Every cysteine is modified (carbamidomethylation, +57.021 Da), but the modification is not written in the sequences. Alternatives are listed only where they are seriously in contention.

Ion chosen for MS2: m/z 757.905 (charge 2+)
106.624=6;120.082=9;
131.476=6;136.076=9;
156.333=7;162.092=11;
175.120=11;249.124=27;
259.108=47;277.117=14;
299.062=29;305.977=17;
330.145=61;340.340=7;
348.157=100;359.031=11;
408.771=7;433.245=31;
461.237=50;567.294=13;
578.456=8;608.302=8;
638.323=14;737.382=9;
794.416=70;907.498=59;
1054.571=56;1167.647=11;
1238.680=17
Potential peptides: {"(+26.02)-YSALFLGVAYGATR": "strong"}
Modifications: an acetaldehyde adduct on the N-terminus
Explained intensity: 87%
Bonds covered: 9 of 13
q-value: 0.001
Order not shown by the fragments: Y1-S2, Y10-T13
Identified fragments: immonium F = 120.08; immonium Y = 136.08; a1+ = 162.09; y1+ = 175.12; a2+ = 249.12; b2-H2O+ = 259.11; b2+ = 277.12; b3-H2O+ = 330.15; b3+ = 348.16; a4+ = 433.25; b4+ = 461.24; y5+ = 567.29; b5+ = 608.30; y6+ = 638.32; y7+ = 737.38; y8+ = 794.42; y9+ = 907.50; y10+ = 1054.57; y11+ = 1167.65; y12+ = 1238.68

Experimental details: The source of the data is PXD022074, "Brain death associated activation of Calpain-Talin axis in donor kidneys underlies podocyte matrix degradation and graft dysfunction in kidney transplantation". The sample derives from Homo sapiens. Conditions of this sample: run type: fraction series; material: kidney cortex biopsy, pooled; fraction: gel slice 24. Proteins were digested with trypsin. Analysis was carried out on Q Exactive HF.